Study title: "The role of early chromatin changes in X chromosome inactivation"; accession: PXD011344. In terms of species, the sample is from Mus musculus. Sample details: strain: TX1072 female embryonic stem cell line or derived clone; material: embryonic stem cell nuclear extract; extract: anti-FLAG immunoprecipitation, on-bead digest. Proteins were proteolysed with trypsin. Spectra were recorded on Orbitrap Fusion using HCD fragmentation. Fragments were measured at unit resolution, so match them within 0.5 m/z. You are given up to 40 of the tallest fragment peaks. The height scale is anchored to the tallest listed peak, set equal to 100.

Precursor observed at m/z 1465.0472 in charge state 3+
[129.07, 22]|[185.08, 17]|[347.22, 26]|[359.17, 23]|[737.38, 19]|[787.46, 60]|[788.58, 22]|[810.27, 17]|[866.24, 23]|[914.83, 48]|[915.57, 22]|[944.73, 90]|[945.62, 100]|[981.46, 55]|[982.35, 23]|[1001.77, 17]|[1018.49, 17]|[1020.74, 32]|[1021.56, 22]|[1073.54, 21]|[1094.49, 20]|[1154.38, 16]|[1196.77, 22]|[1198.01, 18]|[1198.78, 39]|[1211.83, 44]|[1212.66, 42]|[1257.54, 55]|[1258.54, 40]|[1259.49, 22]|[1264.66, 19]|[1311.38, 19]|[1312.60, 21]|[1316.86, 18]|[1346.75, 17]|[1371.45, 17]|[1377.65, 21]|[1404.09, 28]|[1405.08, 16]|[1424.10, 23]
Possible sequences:
1. RSDSYQEDIYPMTPGTEPALTPDEWLGGINRDPVLMSLK at M+1 (85%)
PTMs: none
Molecular formula: C193H299N49O64S2
Monoisotopic mass: 4391.1090 Da
Source protein: Coronin-2B (Coro2b, Q8BH44)
Location: 360-398
Species: Mus musculus
Identified fragments:
| m/z | ion |
|---|---|
| 787.46 | y7 |
| 1257.54 | b10 |
| 981.46 | b8 |
| 914.83 | y16++ |
| 1211.83 | y22++ |
| 1258.54 | b10 isotope |
| 1020.74 | y18++ |
| 1404.09 | y26++ |
| 347.22 | y3 |
| 866.24 | b7 |
| 359.17 | b3 |
| 982.35 | b8 isotope |
| 788.58 | y7 isotope |
| 129.07 | a1 or y1-H2O |
| 1094.49 | b9 |
| 737.38 | b6 |